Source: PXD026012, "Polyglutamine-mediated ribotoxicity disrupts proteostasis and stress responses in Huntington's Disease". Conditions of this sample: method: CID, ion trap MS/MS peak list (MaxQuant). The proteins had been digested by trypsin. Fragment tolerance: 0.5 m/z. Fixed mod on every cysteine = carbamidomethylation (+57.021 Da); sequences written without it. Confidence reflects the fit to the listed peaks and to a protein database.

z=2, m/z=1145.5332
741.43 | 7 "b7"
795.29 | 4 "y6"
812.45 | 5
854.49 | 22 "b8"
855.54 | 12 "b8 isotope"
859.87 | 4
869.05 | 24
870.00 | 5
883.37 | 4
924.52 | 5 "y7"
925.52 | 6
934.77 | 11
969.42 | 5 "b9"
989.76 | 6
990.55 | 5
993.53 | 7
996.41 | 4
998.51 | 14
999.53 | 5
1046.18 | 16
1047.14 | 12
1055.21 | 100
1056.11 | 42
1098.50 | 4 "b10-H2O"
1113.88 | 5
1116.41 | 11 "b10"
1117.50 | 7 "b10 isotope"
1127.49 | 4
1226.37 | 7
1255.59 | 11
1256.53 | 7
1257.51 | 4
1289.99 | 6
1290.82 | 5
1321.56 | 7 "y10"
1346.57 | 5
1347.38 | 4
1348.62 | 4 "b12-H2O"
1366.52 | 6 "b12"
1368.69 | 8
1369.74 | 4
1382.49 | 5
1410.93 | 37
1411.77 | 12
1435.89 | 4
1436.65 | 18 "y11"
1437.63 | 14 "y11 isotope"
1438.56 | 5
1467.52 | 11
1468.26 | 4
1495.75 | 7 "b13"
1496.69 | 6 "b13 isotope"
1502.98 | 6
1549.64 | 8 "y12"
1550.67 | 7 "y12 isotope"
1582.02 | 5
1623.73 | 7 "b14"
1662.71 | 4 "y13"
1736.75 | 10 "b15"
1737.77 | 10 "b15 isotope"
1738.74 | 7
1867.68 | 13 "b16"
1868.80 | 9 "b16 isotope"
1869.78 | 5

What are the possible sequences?
GVDLDQLLDM[Oxidation]SYEQLMQLY
Reliability: confident, 99%

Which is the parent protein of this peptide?
Small ribosomal subunit protein uS19 (RPS15, P62841, Homo sapiens), residues 19 to 37 (other genes whose proteins hold it: 1).